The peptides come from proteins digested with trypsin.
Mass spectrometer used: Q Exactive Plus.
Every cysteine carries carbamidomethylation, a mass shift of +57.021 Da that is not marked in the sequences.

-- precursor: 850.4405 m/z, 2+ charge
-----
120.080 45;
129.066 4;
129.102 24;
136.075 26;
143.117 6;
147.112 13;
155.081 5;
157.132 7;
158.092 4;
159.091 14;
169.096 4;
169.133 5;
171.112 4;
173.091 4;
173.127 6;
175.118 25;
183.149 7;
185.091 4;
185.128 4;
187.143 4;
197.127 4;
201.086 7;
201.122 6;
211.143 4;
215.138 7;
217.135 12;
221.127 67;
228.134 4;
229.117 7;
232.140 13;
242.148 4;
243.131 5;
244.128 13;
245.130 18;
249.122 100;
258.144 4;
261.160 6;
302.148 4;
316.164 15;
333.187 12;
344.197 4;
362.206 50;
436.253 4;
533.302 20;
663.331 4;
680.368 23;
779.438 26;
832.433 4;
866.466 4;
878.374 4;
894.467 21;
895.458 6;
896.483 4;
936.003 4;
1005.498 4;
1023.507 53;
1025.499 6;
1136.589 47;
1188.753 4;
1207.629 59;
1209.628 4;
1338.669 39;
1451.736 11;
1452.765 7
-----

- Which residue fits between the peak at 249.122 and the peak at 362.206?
  A gap of 113.084 fits leucine or isoleucine (L/I), residue mass 113.084.

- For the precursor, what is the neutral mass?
  First m/z − 1.00728, then × 2: 1698.866 Da.

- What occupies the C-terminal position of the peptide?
  Arginine, written R.

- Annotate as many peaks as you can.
  175.118 (y(1)); 232.140 (y(2)); 333.187 (y(3)); 533.302 (y(5)); 680.368 (y(6)); 779.438 (y(7)); 894.467 (y(8)); 1023.507 (y(9)); 1136.589 (y(10)); 1207.629 (y(11)); 1338.669 (y(12)); 249.122 (b(2)); 362.206 (b(3)); 158.092 (y(1)-NH3); 316.164 (y(3)-NH3); 1005.498 (y(9)-H2O); 344.197 (b(3)-H2O); 221.127 (a(2)); 157.132 (int(AI-CO)); 173.127 (int(SI-CO)); 185.128 (int(AI)); 187.143 (int(IT-CO)); 197.127 (int(IT-H2O)); 201.122 (int(SI)); 215.138 (int(IT)); 217.135 (int(LM-CO)); 243.131 (int(IE)); 245.130 (int(LM)); 261.160 (int(FL)); 120.080 (imm F)

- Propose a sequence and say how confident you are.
    TFLMAIEDVFSITGR [0.99]

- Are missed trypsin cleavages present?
  None.

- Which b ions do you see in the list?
  b2 and b3.

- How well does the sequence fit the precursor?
  The calculated m/z is 850.4398, so the error is +0.8 ppm.